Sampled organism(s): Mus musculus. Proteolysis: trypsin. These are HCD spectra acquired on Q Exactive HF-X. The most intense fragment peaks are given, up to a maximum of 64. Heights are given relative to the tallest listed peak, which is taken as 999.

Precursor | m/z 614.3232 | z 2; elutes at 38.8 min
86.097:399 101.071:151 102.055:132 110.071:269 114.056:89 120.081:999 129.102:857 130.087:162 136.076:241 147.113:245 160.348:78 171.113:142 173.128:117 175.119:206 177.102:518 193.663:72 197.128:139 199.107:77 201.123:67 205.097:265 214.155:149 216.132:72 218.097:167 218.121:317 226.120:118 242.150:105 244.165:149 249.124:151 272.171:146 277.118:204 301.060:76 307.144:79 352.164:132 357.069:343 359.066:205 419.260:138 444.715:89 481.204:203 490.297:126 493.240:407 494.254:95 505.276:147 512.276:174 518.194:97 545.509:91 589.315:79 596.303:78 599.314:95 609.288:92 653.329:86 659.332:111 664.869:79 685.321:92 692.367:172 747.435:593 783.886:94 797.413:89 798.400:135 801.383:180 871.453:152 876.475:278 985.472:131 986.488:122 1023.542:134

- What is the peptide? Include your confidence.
  GFFEGSIASKGK
Estimated confidence: 99%
Could also be: none found

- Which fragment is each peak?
  imm L/I: 86.097
imm E: 102.055
imm F: 120.081
y(1)-18: 129.102
y(1)-17: 130.087
y(1): 147.113
a(2): 177.102
b(2): 205.097
b(3): 352.164
y(4): 419.260
b(4): 481.204
y(5): 490.297
y(10)^2: 512.276
y(8): 747.435
y(9): 876.475
y(10): 1023.542